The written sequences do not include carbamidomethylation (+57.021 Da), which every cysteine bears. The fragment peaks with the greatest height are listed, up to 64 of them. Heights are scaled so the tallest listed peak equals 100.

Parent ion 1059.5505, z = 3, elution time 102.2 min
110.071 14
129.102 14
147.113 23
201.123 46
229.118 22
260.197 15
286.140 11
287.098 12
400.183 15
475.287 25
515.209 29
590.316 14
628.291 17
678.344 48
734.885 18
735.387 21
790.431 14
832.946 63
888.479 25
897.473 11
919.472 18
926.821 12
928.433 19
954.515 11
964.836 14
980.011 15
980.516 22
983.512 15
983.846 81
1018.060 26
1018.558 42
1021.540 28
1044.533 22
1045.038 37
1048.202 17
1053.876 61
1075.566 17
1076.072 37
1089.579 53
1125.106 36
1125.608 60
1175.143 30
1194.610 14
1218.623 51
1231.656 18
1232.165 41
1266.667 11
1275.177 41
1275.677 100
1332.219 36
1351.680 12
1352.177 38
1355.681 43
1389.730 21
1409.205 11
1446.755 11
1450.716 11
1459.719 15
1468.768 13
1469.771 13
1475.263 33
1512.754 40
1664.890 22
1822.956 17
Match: N[Deamidated]LGNDLSNVVDKLEPVLHEGLETVDNTLK - highly likely / NLGN[Deamidated]DLSNVVDKLEPVLHEGLETVDNTLK - less likely
The fragments leave the site open.
Theoretical neutral mass: 3175.6249 Da | Error: +1.5 ppm | Protein match: BPI fold-containing family A member 2 (BPIFA2, Q96DR5) | Precursor neutral mass: 3175.630 Da
Identified fragments, taking the likeliest candidate: imm. H 110.071; y(1)-H2O 129.102; y(1) 147.113; a(2) 201.123; b(2) 229.118; y(2) 260.197; b(3) 286.140; GND internal 287.098; b(4) 400.183; y(4) 475.287; b(5) 515.209; y(5) 590.316; b(6) 628.291; y(12)(2+) 678.344; y(13)(2+) 734.885; y(13)(2+) iso1 735.387; y(7) 790.431; y(15)(2+) 832.946; y(16)(2+) 897.473; y(8) 919.472; b(9) 928.433; b(18)(2+) 980.011; b(18)(2+) iso1 980.516; y(27)(3+) 983.512; y(18)(2+) 1018.060; y(18)(2+) iso1 1018.558; b(19)(2+) 1044.533; b(19)(2+) iso1 1045.038; prec-NH3(3+) 1053.876; y(19)(2+) 1075.566; y(19)(2+) iso1 1076.072; y(10) 1089.579; y(20)(2+) 1125.106; y(20)(2+) iso1 1125.608; y(11) 1218.623; y(22)(2+) 1231.656; y(22)(2+) iso1 1232.165; y(23)-NH3(2+) 1266.667; y(23)(2+) 1275.177; y(23)(2+) iso1 1275.677; b(25)(2+) 1351.680; y(12) 1355.681; b(27)-NH3(2+) 1450.716; y(13) 1468.768; y(13) iso1 1469.771; b(14) 1512.754; y(15) 1664.890

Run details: The sample under study is from Homo sapiens. Peptides were fragmented with HCD.